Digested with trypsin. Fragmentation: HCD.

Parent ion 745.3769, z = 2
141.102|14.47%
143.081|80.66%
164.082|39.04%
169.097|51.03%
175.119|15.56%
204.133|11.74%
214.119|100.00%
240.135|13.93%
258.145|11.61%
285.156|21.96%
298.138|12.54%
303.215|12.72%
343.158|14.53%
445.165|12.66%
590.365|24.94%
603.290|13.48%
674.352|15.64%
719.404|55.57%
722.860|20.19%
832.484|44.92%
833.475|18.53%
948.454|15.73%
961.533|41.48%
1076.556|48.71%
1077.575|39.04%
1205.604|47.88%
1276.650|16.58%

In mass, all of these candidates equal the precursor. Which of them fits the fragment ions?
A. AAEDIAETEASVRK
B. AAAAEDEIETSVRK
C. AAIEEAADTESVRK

AAAAEDEIETSVRK, listed as B. b and y ions that find a matching peak: 3 for A, 12 for B and 4 for C.

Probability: 0.99
Peak labels: 143.081 = b_2, 214.119 = b_3, 285.156 = b_4, 303.215 = y_2, 590.365 = y_5, 674.352 = y_12++, 719.404 = y_6, 832.484 = y_7, 961.533 = y_8, 1076.556 = y_9, 1205.604 = y_10, 1276.650 = y_11